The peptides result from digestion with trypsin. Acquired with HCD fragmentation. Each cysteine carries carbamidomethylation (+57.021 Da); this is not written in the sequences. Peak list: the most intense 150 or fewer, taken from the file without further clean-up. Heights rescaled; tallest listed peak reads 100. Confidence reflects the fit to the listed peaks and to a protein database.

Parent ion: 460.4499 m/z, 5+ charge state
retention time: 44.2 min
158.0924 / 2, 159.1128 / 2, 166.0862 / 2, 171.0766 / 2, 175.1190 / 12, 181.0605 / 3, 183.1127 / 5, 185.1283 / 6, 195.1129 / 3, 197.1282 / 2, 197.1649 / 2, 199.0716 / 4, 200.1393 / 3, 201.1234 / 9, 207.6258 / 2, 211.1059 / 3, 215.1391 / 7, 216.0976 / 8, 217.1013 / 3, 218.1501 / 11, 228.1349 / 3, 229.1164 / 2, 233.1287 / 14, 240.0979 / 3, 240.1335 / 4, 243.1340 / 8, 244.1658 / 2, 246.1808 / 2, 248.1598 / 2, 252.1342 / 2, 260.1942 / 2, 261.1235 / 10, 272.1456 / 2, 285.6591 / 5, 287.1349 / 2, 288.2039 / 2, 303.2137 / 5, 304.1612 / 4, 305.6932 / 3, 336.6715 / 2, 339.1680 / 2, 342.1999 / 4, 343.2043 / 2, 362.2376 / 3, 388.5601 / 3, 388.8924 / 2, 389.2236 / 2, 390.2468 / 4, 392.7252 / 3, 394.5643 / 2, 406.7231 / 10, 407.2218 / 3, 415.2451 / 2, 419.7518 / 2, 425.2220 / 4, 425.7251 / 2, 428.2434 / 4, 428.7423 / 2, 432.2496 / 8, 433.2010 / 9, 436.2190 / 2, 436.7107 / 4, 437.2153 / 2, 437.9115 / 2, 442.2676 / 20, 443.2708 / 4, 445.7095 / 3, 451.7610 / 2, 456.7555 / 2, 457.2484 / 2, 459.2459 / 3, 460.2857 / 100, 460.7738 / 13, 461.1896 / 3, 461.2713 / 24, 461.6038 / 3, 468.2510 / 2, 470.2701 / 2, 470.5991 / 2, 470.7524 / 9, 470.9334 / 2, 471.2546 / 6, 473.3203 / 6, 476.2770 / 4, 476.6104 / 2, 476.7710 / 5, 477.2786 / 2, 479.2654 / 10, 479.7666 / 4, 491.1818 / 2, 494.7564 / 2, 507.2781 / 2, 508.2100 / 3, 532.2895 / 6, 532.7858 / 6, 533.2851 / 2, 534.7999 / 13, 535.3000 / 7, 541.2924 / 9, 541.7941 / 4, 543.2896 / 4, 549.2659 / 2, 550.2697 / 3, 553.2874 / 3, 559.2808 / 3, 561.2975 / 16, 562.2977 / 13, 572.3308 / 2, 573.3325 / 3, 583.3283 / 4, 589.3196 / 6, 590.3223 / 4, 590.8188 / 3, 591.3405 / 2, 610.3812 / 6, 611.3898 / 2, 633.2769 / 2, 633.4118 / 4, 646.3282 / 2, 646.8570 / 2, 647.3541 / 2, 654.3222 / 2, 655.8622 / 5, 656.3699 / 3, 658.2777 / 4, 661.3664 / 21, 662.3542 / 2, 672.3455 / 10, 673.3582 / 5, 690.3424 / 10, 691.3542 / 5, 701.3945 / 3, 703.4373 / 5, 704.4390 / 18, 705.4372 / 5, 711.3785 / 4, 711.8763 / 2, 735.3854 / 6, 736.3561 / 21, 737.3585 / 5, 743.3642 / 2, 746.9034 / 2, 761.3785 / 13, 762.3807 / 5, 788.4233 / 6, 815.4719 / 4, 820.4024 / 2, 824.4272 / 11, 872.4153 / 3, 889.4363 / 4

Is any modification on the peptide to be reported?
No, none.

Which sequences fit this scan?
RRQEIEQKLEVQAEEERK [99%]

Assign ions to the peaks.
303.2137 -> y2; 561.2975 -> y4; 690.3424 -> y5; 761.3785 -> y6; 889.4363 -> y7; 494.7564 -> y8++; 559.2808 -> y9++; 285.6591 -> b4++; 342.1999 -> b5++; 406.7231 -> b6++; 470.7524 -> b7++; 534.7999 -> b8++; 591.3405 -> b9++; 394.5643 -> b9+++; 655.8622 -> b10++; 470.5991 -> b11+++; 207.6258 -> y3-H2O++; 543.2896 -> y4-H2O; 272.1456 -> y4-H2O++; 336.6715 -> y5-H2O++; 743.3642 -> y6-H2O; 872.4153 -> y7-NH3; 436.2190 -> y7-H2O++; 436.7107 -> y7-NH3++; 550.2697 -> y9-H2O++; 735.3854 -> y12-NH3++; 553.2874 -> b4-NH3; 646.8570 -> b10-H2O++; 647.3541 -> b10-NH3++; 407.2218 -> b6++ iso1; 437.2153 -> y7-NH3++ iso1; 470.9334 -> b11+++ iso1; 471.2546 -> b7++ iso1; 535.3000 -> b8++ iso1; 656.3699 -> b10++ iso1; 762.3807 -> y6 iso1